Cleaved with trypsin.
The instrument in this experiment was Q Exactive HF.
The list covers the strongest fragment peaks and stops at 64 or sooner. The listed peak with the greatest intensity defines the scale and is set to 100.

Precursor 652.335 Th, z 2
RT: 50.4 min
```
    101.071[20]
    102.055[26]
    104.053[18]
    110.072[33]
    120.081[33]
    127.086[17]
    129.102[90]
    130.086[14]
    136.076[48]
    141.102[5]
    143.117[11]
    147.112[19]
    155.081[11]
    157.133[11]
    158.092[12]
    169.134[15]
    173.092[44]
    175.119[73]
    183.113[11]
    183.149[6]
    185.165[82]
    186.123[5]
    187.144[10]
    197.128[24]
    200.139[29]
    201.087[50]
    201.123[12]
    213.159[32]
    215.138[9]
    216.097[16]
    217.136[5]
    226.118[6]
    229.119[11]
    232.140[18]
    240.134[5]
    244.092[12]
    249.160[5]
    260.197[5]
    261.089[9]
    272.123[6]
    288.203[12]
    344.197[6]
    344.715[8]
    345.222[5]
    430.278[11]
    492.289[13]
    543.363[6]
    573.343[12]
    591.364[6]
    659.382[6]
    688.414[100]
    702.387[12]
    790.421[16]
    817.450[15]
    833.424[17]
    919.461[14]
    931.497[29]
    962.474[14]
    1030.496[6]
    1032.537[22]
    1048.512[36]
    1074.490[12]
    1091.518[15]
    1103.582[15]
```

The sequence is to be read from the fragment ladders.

Neutral precursor mass: 1302.655 Da, from m/z 652.335 at charge 2+.

For the y series, read from the C-terminus and start from water plus a proton (19.018):
y1 175.119: +156.101 = R
y2 232.140: +57.021 = G
y3 345.222: +113.082 = L/I
y4 492.289: +147.067 = F
y5 591.364: +99.075 = V
y6 688.414: +97.050 = P
y7 817.450: +129.036 = E
y8 931.497: +114.047 = N
y9 1032.537: +101.040 = T
y10 1103.582: +71.045 = A
How far from the last y ion to MH+? 200.08 = a gap, perhaps A + E

From a start of one proton (1.007), the b ions read from the N-terminal end:
b2 201.087: +200.080 = a gap, perhaps A + E
b3 272.123: +71.036 = A

Result: <200.080>ATNEPVFLGR, incomplete where a mass is shown. Each L may be isoleucine.

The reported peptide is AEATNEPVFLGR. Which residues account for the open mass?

200.080: AE, 200.080 by calculation
The peptide's calculated mass is 1302.657 Da.

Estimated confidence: confident, 99%
Annotated peaks:
mz,ion
102.06,immonium E
120.08,immonium F
158.09,y1-NH3
173.09,a2
175.12,y1
201.09,b2
232.14,y2
272.12,b3
344.20,internal PVF
344.72,y6++
345.22,y3
492.29,y4
591.36,y5
688.41,y6
817.45,y7
931.50,y8
1032.54,y9
1103.58,y10